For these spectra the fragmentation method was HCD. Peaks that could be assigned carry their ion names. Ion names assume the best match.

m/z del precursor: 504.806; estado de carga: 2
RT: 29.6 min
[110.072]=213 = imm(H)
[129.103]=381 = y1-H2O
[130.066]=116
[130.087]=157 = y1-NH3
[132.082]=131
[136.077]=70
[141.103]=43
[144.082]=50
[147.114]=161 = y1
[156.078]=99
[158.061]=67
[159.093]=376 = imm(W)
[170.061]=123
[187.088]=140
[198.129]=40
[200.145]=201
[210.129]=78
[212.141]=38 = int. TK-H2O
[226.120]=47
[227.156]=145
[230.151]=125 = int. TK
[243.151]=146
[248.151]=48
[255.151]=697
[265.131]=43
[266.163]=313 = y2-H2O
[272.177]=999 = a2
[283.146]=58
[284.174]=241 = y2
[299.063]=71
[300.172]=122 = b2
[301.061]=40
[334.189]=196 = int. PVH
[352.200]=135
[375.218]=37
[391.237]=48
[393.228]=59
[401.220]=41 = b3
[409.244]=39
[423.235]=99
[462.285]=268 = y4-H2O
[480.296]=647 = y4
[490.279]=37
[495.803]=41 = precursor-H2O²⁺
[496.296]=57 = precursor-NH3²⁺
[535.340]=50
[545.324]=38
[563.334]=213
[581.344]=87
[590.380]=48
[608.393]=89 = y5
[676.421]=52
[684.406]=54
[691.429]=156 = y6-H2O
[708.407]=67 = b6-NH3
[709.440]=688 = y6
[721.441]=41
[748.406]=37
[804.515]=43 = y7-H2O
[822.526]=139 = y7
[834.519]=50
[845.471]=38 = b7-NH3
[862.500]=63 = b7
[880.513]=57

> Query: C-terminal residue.
Lysine, written K.

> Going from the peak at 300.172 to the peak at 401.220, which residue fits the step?
A difference of 101.048 is observed; it matches threonine (T), residue mass 101.048.

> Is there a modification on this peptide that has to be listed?
No.

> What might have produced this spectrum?
WITKPVHK (confidence 99%)

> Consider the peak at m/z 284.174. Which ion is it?
Peak m/z 284.174 -> y2: the last 2 residues (HK), charge 1+.

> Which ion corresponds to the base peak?
Peak at m/z 272.177, assigned a2: the first 2 residues (WI), charge 1+, minus CO.